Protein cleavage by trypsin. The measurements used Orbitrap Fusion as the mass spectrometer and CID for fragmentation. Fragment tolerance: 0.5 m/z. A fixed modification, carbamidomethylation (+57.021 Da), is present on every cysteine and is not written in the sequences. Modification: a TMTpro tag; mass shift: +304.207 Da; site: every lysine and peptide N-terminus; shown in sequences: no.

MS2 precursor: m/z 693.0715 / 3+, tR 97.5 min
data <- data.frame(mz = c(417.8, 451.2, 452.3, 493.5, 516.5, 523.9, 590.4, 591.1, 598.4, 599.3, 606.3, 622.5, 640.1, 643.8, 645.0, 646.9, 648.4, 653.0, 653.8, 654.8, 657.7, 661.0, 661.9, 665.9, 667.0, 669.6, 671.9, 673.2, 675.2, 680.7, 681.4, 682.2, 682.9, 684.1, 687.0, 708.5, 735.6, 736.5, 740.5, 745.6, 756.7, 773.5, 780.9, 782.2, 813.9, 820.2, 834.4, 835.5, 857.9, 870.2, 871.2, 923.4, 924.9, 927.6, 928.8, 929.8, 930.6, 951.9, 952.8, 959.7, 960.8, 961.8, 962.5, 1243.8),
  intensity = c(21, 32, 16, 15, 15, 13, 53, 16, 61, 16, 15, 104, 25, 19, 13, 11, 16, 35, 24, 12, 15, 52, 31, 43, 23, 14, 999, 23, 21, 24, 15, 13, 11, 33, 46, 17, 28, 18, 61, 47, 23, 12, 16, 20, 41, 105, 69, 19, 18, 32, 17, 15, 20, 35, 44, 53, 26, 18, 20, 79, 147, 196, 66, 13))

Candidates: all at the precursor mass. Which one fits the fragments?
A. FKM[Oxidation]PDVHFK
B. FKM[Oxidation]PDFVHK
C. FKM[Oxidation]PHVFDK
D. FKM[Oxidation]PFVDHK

It is A, FKM[Oxidation]PDVHFK.

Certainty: 0.99
What each peak is: 417.8 -> y4++; 451.2 -> y1+; 598.4 -> y2+; 599.3 -> y2+ M+1; 622.5 -> b5++; 671.9 -> b6++; 735.6 -> y3+; 740.5 -> b7++; 834.4 -> y4+; 835.5 -> y4+ M+1